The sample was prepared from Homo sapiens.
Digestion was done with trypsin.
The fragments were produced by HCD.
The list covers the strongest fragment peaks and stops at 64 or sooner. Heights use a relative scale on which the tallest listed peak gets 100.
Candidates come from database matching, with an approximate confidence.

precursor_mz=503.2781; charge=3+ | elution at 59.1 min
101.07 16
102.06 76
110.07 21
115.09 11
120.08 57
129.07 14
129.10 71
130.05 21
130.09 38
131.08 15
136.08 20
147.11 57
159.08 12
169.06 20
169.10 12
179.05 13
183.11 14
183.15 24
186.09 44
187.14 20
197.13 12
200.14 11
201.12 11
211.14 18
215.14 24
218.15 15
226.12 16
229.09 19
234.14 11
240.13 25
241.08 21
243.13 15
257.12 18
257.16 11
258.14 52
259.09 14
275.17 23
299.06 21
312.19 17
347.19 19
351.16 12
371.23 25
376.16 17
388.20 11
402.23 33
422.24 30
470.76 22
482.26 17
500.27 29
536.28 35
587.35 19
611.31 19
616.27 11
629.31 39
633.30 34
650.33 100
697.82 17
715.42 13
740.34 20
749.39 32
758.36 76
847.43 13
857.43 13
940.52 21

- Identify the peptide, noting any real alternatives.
  GQAPITPQQGQALAK (prob. 0.99)

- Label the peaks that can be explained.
  * 101.07 = imm(Q)
* 129.10 = y1-18
* 130.09 = y1-17
* 147.11 = y1
* 169.06 = b2-17
* 186.09 = b2
* 200.14 = y2-18
* 201.12 = y2-17
* 218.15 = y2
* 257.12 = b3
* 257.16 = y5-17^2
* 422.24 = y8^2
* 470.76 = y9^2
* 587.35 = y6
* 715.42 = y7
* 940.52 = y9

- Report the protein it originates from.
  Rho-related GTP-binding protein RhoG (RHOG, P84095), residues 133 to 147.

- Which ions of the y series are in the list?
  y1, y2, y6, y7, y8 and y9.

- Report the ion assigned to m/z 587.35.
  That's y6 at m/z 587.35, in other words the last 6 residues (GQALAK), charge 1+.